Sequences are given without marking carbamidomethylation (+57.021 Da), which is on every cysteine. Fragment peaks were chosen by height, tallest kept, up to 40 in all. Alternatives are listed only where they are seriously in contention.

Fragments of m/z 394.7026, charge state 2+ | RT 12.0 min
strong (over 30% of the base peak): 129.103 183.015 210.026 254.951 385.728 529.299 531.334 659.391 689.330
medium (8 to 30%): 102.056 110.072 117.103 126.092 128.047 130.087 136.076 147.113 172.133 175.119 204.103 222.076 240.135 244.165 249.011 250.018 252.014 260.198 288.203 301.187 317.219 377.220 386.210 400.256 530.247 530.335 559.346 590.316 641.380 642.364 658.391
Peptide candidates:
  VCEVGPK: very high, 99%
Modifications: only the fixed ones
Molecular formula: C33H57N9O11S
Calculated monoisotopic mass: 787.3898 Da
Intensity explained: 31%
Bonds covered: 6 of 6
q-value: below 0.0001
Taxon: Homo sapiens
Order not fixed by the main ion series: none
Peaks accounted for: 102.056 (Imm-E); 129.103 (y1-18); 130.087 (y1-17); 147.113 (y1); 244.165 (y2); 301.187 (y3); 400.256 (y4); 529.299 (y5); 689.330 (y6)

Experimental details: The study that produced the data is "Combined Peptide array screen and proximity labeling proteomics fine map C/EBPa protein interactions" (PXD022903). Material from Homo sapiens was analysed. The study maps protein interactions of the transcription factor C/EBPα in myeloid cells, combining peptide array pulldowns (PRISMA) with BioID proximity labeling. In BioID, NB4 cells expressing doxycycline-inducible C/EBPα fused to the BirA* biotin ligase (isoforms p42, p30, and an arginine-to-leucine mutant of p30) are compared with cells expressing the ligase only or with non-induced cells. Sample conditions: strain: NB4; material: cells; extract: neutravidin pulldown of biotinylated proteins; method: BioID, label-free DDA, Q Exactive HF-X. The digestion used trypsin. Fragmentation = HCD.